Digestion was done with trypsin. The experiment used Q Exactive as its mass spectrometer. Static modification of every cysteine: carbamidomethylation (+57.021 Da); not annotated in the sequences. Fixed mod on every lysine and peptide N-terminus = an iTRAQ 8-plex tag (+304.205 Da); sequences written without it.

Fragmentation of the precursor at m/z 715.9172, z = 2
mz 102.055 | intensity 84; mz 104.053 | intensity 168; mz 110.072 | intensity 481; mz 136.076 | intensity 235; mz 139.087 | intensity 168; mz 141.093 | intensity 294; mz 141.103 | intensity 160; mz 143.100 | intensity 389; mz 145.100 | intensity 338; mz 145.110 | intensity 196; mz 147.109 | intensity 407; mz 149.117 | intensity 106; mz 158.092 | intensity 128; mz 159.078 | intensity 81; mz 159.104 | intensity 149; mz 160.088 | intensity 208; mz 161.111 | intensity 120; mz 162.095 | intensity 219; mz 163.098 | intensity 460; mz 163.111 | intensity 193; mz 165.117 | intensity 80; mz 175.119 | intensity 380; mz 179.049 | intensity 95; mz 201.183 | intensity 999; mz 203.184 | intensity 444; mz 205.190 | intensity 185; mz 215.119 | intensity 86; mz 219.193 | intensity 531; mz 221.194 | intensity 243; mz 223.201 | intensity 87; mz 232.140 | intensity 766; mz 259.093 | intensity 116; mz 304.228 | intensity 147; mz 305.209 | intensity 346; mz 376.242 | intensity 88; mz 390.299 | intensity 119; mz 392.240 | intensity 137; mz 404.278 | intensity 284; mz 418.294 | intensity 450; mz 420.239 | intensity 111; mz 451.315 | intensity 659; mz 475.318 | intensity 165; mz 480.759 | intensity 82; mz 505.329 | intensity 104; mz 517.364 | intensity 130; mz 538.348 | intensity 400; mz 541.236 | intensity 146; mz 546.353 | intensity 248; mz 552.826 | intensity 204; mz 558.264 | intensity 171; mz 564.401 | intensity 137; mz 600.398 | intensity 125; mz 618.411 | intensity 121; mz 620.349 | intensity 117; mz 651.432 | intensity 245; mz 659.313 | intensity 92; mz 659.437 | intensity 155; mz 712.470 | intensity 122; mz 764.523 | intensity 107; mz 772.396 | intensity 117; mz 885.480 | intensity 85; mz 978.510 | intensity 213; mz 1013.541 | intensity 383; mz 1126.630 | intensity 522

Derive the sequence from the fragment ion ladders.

The precursor appears at m/z 715.9172 with charge 2+; its neutral mass is 1429.820 Da.

y ladder as read from the C-terminus, with water plus a proton (19.018) as the base:
y1 175.119: +156.101 = R
y2 232.140: +57.021 = G
y? 558.264: +326.124 = a gap consistent with Y + Y
y? 659.313: +101.049 = T
y? 772.396: +113.083 = L/I
y? 885.480: +113.084 = L/I
y? 1013.541: +128.061 = maybe Q, or A + G; order not shown
The whole peptide (MH+) lies 417.29 above the last y ion, matching L/I with the terminal +304.21

The b series goes from the N-terminus, and its starting value is a proton (1.007):
b1 418.294: +417.287 = L/I with the terminal +304.21
b2 475.318: +57.024 = G
b3 546.353: +71.035 = A
b4 659.437: +113.084 = L/I

Reading, N- to C-terminus: LGALLT[326.124 Da]GR (unresolved stretches are given as masses). Mass does not tell L from I, so L stands for either.

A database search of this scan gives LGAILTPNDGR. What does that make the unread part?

- PND: calculated 326.123, observed 326.124
Calculated mass 1429.820 Da; observed 1429.820 Da.

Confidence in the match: high
Fragment matches: 175.119 = y1, 232.140 = y2, 558.264 = y5, 659.313 = y6, 772.396 = y7, 885.480 = y8, 1013.541 = y10, 418.294 = b1, 475.318 = b2, 546.353 = b3, 659.437 = b4, 158.092 = y1-NH3, 541.236 = y5-NH3, 390.299 = a1